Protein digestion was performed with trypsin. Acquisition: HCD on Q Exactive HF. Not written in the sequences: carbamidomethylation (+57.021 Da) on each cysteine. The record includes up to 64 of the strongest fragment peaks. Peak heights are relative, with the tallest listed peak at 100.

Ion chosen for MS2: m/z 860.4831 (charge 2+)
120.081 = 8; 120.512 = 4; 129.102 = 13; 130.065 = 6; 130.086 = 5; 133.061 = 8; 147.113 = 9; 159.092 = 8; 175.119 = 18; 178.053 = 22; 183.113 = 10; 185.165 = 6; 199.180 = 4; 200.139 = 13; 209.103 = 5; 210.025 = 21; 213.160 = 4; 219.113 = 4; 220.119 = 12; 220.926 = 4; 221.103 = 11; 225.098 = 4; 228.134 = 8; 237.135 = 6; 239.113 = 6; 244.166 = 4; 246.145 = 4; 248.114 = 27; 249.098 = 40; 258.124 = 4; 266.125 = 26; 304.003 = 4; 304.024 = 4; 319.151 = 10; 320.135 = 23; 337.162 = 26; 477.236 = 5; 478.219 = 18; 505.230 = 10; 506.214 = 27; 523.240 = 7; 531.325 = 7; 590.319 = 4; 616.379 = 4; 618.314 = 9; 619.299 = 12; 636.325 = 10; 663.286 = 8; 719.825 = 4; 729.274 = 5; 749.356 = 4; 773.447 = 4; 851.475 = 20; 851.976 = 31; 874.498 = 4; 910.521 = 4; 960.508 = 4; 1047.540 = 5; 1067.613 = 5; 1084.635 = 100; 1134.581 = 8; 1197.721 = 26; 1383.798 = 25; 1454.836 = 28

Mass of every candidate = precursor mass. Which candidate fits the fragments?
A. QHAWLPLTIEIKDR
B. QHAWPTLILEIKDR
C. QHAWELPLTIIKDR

(A)
The b and y ions that match come to 12 for A, 9 for B and 8 for C.

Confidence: secure, 99%
Fragment annotation: 175.119: y1 +R, 531.325: y4 +IKD, 773.447: y6 +IE, 874.498: y7 +T, 1084.635: y9 +PL, 1197.721: y10 +L, 1383.798: y11 +W, 1454.836: y12 +A, 266.125: b2 +QH, 337.162: b3 +A, 523.240: b4 +W, 636.325: b5 +L, 1067.613: y9-NH3, 248.114: b2-H2O, 249.098: b2-NH3, 319.151: b3-H2O, 320.135: b3-NH3, 505.230: b4-H2O, 506.214: b4-NH3, 618.314: b5-H2O, 619.299: b5-NH3, 851.475: p-H2O++, 209.103: int. HA, 258.124: int. AW, 159.092: immonium W, 851.976: p-H2O++ 13C